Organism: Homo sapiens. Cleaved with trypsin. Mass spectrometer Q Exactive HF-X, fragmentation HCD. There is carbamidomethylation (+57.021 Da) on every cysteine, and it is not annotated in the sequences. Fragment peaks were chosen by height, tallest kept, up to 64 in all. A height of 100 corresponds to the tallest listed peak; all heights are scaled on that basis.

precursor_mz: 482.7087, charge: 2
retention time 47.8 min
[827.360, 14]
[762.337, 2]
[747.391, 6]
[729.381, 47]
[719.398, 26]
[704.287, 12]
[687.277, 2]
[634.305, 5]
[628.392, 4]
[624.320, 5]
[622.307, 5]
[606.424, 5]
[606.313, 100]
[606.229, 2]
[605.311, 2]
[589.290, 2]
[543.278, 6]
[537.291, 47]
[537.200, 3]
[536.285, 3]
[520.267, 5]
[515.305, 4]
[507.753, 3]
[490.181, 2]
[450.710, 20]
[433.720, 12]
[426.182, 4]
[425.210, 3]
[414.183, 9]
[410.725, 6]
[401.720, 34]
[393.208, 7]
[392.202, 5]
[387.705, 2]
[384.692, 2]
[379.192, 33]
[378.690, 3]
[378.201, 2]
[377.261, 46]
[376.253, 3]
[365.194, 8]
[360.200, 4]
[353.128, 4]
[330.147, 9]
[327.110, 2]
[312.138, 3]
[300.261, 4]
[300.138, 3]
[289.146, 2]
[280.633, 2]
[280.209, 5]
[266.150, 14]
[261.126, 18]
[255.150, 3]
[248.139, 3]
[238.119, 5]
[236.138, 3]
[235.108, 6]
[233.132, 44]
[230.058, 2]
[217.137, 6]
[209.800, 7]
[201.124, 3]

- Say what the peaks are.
  - 280.209: y2
- 377.261: y3
- 537.291: y4
- 704.287: y5
- 261.126: b2
- 520.267: y4-NH3
- 606.313: y5-H3PO4
- 719.398: y6-H3PO4
- 360.200: y6-H3PO4++
- 330.147: b3-H3PO4
- 490.181: b4-H3PO4
- 233.132: a2
- 433.720: p-H3PO4++
- 450.710: p-CH4SO++

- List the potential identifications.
  1) M[Oxidation]LS[Phospho]CPVR[Label:13C(6)], 99%

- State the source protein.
  AP-4 complex accessory subunit RUSC2 (RUSC2, Q8N2Y8), residues 517 to 523.

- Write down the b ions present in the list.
  b2.

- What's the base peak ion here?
  Assignment for m/z 606.313: y5-H3PO4, i.e. the last 5 residues (SCPVR), charge 1+ after loss of phosphoric acid.